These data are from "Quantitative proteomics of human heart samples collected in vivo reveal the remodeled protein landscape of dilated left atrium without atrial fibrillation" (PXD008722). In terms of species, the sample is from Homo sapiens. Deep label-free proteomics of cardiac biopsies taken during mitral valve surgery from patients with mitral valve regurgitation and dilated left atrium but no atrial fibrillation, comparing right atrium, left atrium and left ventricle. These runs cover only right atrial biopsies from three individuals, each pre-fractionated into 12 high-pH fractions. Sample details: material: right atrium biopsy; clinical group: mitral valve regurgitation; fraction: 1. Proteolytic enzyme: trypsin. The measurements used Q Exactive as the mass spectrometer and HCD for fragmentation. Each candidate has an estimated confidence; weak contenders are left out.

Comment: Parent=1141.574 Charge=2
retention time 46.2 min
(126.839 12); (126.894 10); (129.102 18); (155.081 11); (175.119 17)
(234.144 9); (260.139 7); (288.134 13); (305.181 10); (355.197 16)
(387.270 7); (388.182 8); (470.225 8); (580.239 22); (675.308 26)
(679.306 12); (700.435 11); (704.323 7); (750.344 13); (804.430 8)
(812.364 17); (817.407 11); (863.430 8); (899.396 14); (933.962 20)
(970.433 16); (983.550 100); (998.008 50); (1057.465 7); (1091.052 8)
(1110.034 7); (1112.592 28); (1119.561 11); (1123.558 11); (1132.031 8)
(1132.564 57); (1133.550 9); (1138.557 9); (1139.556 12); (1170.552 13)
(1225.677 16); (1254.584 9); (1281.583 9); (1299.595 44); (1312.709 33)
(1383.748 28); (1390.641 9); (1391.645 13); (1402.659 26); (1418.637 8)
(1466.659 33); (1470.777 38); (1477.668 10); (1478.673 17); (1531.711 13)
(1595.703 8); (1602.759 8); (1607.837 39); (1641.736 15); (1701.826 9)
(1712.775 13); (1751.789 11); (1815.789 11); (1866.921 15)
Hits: {"TWKGSDHSASLEPGELAELVR": "99%"}
Modified residues: none; Molecular formula: C99H156N28O34; Explained intensity: 59%; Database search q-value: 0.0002; Order not shown by the fragments: G4-D6, P13-E15, L16-E18, L19-V20
Assignments:
- 155.081: int. PG
- 175.119: y1
- 260.139: a2
- 288.134: b2
- 387.270: y3
- 388.182: int. KGSD
- 675.308: b6
- 700.435: y6
- 812.364: b7
- 899.396: b8
- 933.962: y18++
- 970.433: b9
- 983.550: y9
- 998.008: y19++
- 1057.465: b10
- 1091.052: y20++
- 1112.592: y10
- 1132.564: parent-H2O++
- 1170.552: b11
- 1225.677: y11
- 1281.583: b12-H2O
- 1299.595: b12
- 1312.709: y12
- 1383.748: y13
- 1470.777: y14
- 1607.837: y15
- 1866.921: y18